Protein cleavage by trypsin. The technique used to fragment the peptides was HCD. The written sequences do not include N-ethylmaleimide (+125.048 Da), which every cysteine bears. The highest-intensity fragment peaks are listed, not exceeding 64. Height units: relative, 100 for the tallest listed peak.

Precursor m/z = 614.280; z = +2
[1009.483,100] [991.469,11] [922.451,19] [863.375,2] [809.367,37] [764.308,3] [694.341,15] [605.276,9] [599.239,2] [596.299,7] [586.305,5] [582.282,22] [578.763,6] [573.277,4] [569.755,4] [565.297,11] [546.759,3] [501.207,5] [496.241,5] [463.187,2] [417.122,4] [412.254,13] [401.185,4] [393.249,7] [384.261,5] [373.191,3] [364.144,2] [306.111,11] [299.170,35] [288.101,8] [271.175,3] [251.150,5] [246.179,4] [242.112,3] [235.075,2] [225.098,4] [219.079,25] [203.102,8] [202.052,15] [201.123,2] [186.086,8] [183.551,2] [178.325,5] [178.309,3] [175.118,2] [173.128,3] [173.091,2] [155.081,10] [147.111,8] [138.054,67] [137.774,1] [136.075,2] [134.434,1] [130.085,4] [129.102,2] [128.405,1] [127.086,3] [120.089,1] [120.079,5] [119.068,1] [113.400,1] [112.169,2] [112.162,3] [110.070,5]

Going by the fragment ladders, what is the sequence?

The precursor sits at m/z 614.280 with charge 2+, so the neutral mass is 1226.545 Da.

We read the y series from the C-terminus, starting from water plus a proton (19.018):
y1 147.111: +128.093 = K
y2 246.179: +99.068 = V
y3 393.249: +147.070 = F
y5 565.297: +172.048 = perhaps D + G (order unknown)
y6 694.341: +129.044 = E
y7 809.367: +115.026 = D
y8 922.451: +113.084 = L/I
y9 1009.483: +87.032 = S
From the end of the y ladder to the whole peptide (MH+): 218.07 = perhaps A + M(+15.99), or M + S (order unknown)

b series, read from the N-terminus, starting from a proton (1.007):
b2 219.079: +218.072 = perhaps A + M(+15.99), or M + S (order unknown)
b3 306.111: +87.032 = S

Result: {218.072}SLDE{172.048}FVK, incomplete where a mass is shown. L is written for L/I.

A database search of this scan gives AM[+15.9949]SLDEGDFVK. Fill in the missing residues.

218.072 = AM[+15.9949] (calculated 218.073)
172.048 = GD (calculated 172.048)
Whole peptide: calculated 1226.549 Da, measured 1226.545.

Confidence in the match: 0.99
Matched peaks: 147.11 = y1; 246.18 = y2; 393.25 = y3; 565.30 = y5; 694.34 = y6; 809.37 = y7; 922.45 = y8; 1009.48 = y9; 578.76 = y10^2; 219.08 = b2; 306.11 = b3; 129.10 = y1-H2O; 130.09 = y1-NH3; 991.47 = y9-H2O; 496.24 = y9-H2O^2; 569.76 = y10-H2O^2; 155.08 = b2-CH4SO; 242.11 = b3-CH4SO; 288.10 = b3-H2O; 401.19 = b4-H2O; 582.28 = p-CH4SO^2; 605.28 = p-H2O^2; 173.13 = internal SL-CO; 201.12 = internal SL; 235.08 = internal M[+15.9949]S; 417.12 = internal DEGD; 463.19 = internal M[+15.9949]SLD; 120.08 = imm. F